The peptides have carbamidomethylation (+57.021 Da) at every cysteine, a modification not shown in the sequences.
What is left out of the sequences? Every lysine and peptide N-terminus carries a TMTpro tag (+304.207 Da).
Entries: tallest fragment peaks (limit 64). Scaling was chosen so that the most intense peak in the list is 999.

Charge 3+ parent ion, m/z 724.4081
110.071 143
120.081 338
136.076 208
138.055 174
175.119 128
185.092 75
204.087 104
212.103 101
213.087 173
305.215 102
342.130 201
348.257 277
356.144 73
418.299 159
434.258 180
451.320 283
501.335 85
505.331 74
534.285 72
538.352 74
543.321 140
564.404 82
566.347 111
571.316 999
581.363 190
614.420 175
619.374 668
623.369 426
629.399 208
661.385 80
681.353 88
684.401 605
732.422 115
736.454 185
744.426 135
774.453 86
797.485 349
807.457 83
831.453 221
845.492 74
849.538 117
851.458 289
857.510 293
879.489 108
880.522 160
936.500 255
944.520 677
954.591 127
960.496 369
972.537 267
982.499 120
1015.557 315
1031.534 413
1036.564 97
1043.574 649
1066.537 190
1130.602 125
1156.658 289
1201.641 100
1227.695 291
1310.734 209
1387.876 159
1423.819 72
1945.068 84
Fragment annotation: 175.119 is y1, 629.399 is y5, 744.426 is y6, 857.510 is y7, 972.537 is y8, 1043.574 is y9, 1156.658 is y10, 1227.695 is y11, 434.258 is b1, 571.316 is b2, 684.401 is b3, 797.485 is b4, 944.520 is b5, 1015.557 is b6, 1310.734 is y12-CH4SO, 1423.819 is y13-CH4SO, 880.522 is b5-CH4SO, 543.321 is a2, 110.071 is imm H, 305.215 is intact tag
Interpretation: EHLLM(ox)ALADLDELLVR (99%)
Modifications: oxidation on M5
Molecular formula: C90[13C]7H164N22[15N]2O29S
Theoretical neutral mass: 2170.1992 Da
Precursor error: +1.5 ppm
Cleavages seen: 12 of 15
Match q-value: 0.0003
From protein: Heparan sulfate proteoglycan 2 (Hspg2, F1LTJ5)
Order not fixed by the main ion series: E12-V15

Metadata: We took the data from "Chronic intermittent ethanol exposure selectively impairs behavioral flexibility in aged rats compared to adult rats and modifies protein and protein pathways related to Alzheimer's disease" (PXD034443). Species sampled: Rattus norvegicus. Sample conditions: material: hippocampus; time: aged (70 weeks old at start); tmt mix: ethanol gavage and water gavage rats; fraction: 7. The proteins underwent trypsin digestion. MS/MS acquired on Q Exactive HF.